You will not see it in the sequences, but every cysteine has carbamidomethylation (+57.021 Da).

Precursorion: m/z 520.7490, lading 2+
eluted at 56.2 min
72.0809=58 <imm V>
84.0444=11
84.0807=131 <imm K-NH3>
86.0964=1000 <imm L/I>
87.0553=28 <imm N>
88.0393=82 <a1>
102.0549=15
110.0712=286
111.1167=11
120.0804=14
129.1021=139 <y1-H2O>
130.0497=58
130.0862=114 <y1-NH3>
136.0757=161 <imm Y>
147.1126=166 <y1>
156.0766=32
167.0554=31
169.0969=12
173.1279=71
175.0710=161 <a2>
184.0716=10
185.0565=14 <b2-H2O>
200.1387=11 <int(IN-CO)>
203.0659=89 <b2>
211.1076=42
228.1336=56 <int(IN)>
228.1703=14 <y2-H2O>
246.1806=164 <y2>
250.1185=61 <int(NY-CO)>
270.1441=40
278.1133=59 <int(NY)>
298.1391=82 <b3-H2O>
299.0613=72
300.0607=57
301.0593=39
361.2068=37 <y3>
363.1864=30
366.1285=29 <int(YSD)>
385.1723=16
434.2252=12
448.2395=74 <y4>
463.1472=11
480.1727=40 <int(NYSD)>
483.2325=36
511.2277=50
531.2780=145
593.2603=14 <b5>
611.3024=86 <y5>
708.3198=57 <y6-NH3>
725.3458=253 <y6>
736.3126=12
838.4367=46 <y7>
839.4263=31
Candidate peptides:
- DSINYSDVK	99%
Error: +1.2 ppm; Backbone bonds with an ion: 7 of 8; Neutral mass: 1039.483 Da; Residues the ladder does not order: D1-S2

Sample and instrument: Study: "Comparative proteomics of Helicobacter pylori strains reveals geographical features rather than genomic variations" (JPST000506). Experimental condition: organism: Helicobacter pylori. Enzymatic digestion was performed using trypsin.